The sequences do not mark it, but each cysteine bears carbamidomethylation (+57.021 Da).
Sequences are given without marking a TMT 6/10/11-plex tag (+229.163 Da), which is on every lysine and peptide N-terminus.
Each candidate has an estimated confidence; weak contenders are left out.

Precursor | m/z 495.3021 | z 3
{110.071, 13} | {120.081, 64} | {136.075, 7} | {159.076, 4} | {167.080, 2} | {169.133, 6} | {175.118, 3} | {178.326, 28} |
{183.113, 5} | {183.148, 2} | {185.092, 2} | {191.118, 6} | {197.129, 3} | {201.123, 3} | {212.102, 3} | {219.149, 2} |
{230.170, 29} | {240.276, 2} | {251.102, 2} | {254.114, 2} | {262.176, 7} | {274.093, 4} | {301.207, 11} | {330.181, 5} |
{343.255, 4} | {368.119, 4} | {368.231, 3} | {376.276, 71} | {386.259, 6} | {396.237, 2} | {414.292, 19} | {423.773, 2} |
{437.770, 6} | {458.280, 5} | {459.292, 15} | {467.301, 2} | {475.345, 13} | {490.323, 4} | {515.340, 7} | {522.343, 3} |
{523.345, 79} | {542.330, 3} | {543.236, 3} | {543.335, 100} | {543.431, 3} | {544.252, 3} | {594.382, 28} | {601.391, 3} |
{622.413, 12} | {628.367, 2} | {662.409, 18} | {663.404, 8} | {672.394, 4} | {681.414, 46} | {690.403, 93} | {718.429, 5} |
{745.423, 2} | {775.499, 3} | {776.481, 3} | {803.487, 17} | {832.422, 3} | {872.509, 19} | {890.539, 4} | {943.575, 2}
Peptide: AIEFLSAFK
Confidence: 99%
Modified residues: only the fixed ones | Formula: C66[13C]8H116N12[15N]2O17 | Monoisotopic mass: 1482.8852 Da | Precursor error: -0.5 ppm | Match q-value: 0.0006 | Protein: tRNA (guanine(37)-N(1))-methyltransferase (TRMT5, Q32P41) | Taxon: Homo sapiens | Residues the ladder does not order: none
Peak identities: b3 543.335; b4 690.403; y2 523.345; y1 376.276; imm F 120.081; y4 681.414; cleaved tag 230.170; y3 594.382; b2 414.292; b6-H2O 872.509; a4 662.409; b5 803.487; b1 301.207; y4-H2O 663.404; a3 515.340; y2²⁺ 262.176; int(LS-H2O) 183.113; int(SA) 159.076; b4-H2O 672.394; y5-H2O 776.481; int(LS) 201.123

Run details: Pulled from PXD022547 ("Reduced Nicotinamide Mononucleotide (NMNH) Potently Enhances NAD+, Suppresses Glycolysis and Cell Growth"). Sample from Homo sapiens. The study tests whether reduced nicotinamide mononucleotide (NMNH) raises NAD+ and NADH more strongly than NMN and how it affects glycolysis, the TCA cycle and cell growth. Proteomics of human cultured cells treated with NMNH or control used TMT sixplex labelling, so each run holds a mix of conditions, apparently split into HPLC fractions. The sample: material: cultured cells. Peptides were generated by digestion with trypsin. These are HCD spectra acquired on Orbitrap Fusion Lumos.